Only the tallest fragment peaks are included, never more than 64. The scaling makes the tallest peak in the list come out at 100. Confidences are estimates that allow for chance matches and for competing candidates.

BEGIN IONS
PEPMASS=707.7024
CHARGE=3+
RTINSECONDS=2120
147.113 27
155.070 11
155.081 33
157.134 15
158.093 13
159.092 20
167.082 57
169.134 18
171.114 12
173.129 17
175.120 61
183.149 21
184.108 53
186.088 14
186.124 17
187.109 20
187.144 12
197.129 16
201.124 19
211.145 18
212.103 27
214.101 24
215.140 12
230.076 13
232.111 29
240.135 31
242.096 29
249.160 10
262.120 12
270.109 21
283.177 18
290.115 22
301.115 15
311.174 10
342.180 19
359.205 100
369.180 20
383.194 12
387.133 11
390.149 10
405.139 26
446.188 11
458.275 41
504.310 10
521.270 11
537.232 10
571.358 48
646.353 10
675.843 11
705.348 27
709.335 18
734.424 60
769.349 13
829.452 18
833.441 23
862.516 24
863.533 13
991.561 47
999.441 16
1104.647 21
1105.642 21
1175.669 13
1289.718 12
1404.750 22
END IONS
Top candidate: QMFGPGVDNAIEKYLVPSR [firm, 99%]
Mods: none
Precursor mass error: +6.1 ppm
Matched intensity: 53%
Order not fixed by the main ion series: Q1-G4, P5-V7, N9-A10, P17-S18
Ions assigned: 175.120 y1 | 359.205 y3 | 458.275 y4 | 571.358 y5 | 734.424 y6 | 862.516 y7 | 991.561 y8 | 1104.647 y9 | 1289.718 y11 | 1404.750 y12 | 829.452 y15²⁺ | 158.093 y1-NH3 | 342.180 y3-NH3 | 242.096 b2-H2O | 390.149 b3-NH3 | 446.188 b4-H2O | 999.441 b10-H2O | 232.111 a2 | 155.081 internal-GP | 169.134 internal-VP-CO | 186.088 internal-NA | 197.129 internal-VP | 212.103 internal-GPG | 230.076 internal-DN | 301.115 internal-DNA | 311.174 internal-GPGV | 369.180 internal-PGVD | 1105.642 y9 iso1

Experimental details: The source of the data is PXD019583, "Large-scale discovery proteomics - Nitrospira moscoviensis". Material from Nitrospira moscoviensis was analysed. Experimental condition: strain: M-1; genome: NZ_CP011801.1; material: cells; medium: NOB mineral salts medium with nitrite; setting: membrane bioreactor, steady state; extract: membrane protein fraction (DDM solubilised). The protease used was trypsin. Measurements were performed with Q Exactive as the instrument.